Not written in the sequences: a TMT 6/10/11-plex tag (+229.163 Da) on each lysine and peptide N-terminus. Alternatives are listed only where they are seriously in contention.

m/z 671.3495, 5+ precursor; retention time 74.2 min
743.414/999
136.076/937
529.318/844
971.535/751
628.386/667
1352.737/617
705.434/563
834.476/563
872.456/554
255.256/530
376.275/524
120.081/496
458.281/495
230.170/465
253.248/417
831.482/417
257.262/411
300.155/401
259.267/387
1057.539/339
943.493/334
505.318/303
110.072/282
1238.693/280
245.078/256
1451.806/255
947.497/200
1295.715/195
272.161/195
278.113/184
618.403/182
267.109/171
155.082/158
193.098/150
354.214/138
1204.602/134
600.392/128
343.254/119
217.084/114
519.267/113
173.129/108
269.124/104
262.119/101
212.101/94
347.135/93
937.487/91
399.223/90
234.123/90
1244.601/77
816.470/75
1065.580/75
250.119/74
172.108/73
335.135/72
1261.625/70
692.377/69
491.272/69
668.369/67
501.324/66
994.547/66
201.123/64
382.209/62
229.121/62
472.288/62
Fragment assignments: 743.414 (b5+); 136.076 (immonium Y); 529.318 (b3+); 971.535 (y6+); 628.386 (b4+); 1352.737 (y11+); 705.434 (y4+); 834.476 (y5+); 872.456 (b6+); 376.275 (y1+); 120.081 (immonium F); 458.281 (b2+); 230.170 (intact tag); 1057.539 (b8+); 943.493 (b7+); 505.318 (y2+); 110.072 (immonium H); 1238.693 (y9+); 245.078 (internal DE); 1451.806 (y12+); 1295.715 (y10+); 278.113 (internal YN); 618.403 (y3+); 267.109 (internal HE); 155.082 (internal GP); 1204.602 (b9+); 600.392 (y3-H2O+); 343.254 (b1+); 217.084 (internal ES); 173.129 (internal SL-CO); 269.124 (internal GGPG); 262.119 (internal NF); 212.101 (internal GGP); 234.123 (internal NF-CO); 1244.601 (b10-NH3+); 816.470 (y5-H2O+); 250.119 (internal YN-CO); 335.135 (internal GYN); 1261.625 (b10+); 501.324 (a3+); 201.123 (internal SL)
Potential peptides:
1) LDAVDEANFGYNYSLVGGPGLHESLEK (0.99)
Formula: C145[13C]8H232N34[15N]2O48
Monoisotopic mass: 3351.7029 Da
Mass error: +2.5 ppm
Bonds covered: 20 of 26

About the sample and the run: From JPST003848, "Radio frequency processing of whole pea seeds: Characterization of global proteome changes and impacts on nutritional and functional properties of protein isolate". The sample analysed here came from Lathyrus oleraceus subsp. oleraceus. The sample: material: seed protein isolate. Enzyme used for proteolysis: trypsin. Acquisition was done on Q Exactive.